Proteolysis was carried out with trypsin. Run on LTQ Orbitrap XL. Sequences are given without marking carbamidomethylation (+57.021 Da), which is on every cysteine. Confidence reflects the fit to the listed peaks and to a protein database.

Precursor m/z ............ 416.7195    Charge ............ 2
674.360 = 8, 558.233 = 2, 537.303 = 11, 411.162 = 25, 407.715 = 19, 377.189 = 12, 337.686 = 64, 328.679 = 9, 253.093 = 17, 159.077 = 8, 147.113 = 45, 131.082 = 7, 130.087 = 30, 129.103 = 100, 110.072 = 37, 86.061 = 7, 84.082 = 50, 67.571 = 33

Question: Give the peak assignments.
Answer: y1 at 147.11, y4 at 537.30, y5 at 674.36, y5++ at 337.69, b2 at 159.08, b4 at 411.16, b5 at 558.23, y1-H2O at 129.10, y1-NH3 at 130.09, y5-H2O++ at 328.68, a2 at 131.08, prec-H2O++ at 407.72, int HD at 253.09, immonium K-NH3 at 84.08, immonium H at 110.07

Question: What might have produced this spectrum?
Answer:
- GTHDFKK, 99%

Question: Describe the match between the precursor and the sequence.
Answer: The theoretical value, m/z 416.7192, yields a relative error of +0.7 ppm.

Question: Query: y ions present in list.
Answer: y1, y4 and y5.

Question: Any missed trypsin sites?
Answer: Number missed: 1, directly after K6.